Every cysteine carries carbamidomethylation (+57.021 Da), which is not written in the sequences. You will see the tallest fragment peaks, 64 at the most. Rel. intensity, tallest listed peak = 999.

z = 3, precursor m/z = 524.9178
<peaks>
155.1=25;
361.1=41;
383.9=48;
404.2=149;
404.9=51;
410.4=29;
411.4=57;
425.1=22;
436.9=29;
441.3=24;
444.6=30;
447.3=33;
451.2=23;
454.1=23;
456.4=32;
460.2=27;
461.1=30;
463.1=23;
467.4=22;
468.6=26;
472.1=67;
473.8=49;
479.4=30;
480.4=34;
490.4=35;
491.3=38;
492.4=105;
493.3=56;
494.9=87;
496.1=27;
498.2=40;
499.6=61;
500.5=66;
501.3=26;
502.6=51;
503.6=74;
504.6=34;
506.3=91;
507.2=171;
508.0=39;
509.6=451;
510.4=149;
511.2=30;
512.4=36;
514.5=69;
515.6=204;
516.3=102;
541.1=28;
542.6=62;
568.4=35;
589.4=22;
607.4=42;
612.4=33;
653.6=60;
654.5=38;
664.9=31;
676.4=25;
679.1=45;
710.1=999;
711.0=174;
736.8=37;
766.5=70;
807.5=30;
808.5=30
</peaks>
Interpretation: GPP[Oxidation]GLRGDPGYEGER, 0.45
Neutral mass: 1571.732 Da
Matched peaks: 155.1 -> b2; 404.2 -> y7 2+; 506.3 -> y14 3+; 710.1 -> y13 2+; 766.5 -> b8; 807.5 -> y7

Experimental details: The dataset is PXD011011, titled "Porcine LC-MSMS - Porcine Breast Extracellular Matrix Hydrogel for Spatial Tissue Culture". Species of origin: Sus scrofa domesticus. The proteins had been digested by trypsin. Measurements were performed with LTQ Orbitrap Elite as the instrument. Fragment masses are of low resolution, good to about 0.5 m/z.